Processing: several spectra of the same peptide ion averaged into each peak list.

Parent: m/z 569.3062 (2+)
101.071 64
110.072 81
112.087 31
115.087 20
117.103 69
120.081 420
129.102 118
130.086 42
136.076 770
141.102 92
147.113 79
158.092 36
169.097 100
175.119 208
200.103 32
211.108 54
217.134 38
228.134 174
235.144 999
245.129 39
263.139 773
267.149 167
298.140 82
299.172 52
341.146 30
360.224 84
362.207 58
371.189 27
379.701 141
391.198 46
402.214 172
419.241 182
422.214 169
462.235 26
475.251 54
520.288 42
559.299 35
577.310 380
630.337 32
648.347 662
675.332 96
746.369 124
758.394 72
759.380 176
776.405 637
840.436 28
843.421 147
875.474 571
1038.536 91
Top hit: VYVQAGTPFR 99%
Share of listed intensity explained: 80%
Backbone bonds with an ion: 8 of 9
Protein's organism: Escherichia coli
Peak identities: 101.071 is immonium Q; 112.087 is immonium R-NH3; 120.081 is immonium F; 136.076 is immonium Y; 158.092 is y1-NH3; 175.119 is y1; 200.103 is int(QA); 228.134 is int(VQ); 235.144 is a2; 245.129 is b2-H2O; 263.139 is b2; 299.172 is int(VQA); 362.207 is b3; 379.701 is y7-H2O++; 391.198 is int(YVQ); 402.214 is y3-NH3; 419.241 is y3; 462.235 is int(YVQA); 520.288 is y4; 559.299 is y5-H2O; 577.310 is y5; 630.337 is y6-H2O; 648.347 is y6; 758.394 is y7-H2O; 759.380 is y7-NH3; 776.405 is y7; 875.474 is y8; 1038.536 is y9

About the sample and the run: The sample originates from Escherichia coli. Peptides were fragmented with HCD.